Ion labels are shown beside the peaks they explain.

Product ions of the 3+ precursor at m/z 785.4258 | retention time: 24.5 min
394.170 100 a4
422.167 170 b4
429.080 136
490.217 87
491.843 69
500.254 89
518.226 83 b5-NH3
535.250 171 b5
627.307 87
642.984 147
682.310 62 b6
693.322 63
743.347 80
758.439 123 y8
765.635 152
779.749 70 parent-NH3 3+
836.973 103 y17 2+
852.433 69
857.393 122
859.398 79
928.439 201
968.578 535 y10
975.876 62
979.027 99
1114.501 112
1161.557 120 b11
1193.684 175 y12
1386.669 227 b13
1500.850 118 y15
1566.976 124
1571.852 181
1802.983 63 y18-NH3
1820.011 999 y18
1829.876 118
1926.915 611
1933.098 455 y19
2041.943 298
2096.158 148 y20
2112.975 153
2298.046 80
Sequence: SGNYIFTAGHLPQPIGGDLIVGK, highly likely, 90%
Chemical formula: C108H168N28O31
Theoretical neutral mass: 2353.2430 Da
Share of listed intensity explained: 54%
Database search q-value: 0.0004
Observed mass: 2353.256 Da
Order not fixed by the main ion series: S1-N3, T7-A8, G9-L11, P12-Q13, P14-I15, G16-K23

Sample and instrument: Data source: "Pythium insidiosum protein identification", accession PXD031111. organism=Pythium sp. PV So7. The sample: strain: Pi-S; material: cell-free culture filtrate; medium: Sabouraud dextrose broth; time: 7 days; treatment: 37 °C (body temperature). The proteins were cleaved with trypsin. Spectrometer: Bruker Daltonics micrOTOF series.